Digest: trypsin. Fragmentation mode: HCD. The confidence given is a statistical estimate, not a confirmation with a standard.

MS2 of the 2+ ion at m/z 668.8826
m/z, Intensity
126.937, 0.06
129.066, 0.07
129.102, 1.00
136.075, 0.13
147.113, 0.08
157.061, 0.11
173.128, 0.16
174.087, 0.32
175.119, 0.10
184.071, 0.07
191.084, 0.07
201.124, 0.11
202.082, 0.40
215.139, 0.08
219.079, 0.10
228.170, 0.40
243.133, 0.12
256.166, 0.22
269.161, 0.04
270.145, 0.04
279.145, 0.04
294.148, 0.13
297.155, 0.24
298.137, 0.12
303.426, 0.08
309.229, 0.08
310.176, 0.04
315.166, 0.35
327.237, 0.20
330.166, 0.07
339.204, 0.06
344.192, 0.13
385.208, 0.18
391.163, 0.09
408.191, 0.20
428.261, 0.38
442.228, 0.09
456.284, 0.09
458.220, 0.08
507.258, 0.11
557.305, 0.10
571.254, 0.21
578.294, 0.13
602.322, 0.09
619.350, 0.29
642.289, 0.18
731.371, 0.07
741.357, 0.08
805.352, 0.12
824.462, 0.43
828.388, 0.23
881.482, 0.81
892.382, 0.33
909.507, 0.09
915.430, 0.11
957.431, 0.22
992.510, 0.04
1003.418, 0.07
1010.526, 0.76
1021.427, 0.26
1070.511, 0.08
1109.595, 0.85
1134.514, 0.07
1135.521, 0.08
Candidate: VKVEGPGIEPGVR (99%)
Mods: none; Elemental formula: C59H101N17O18; Monoisotopic mass: 1335.7510 Da; Matched intensity: 38%; Observed mass: 1335.751 Da; Stretches of unproven order: P6-I8, P10-V12
Peak labels: y1 (175.119); y4 (428.261); y5 (557.305); y8 (824.462); y9 (881.482); y10 (1010.526); y11 (1109.595); y12(2+) (619.350); b2 (228.170); b3 (327.237); b4 (456.284); b9 (909.507); y10-H2O (992.510); b3-H2O (309.229)
Likely co-fragmented peptide: NSLESYAYNM[+15.9949]K, 2+, precursor 668.30. Ions: y1 (147.113); b2 (202.082); y2 (294.148); b3 (315.166); y3 (408.191); y4 (571.254); y5 (642.289); y6 (805.352); y7 (892.382); y8 (1021.427); y9 (1134.514)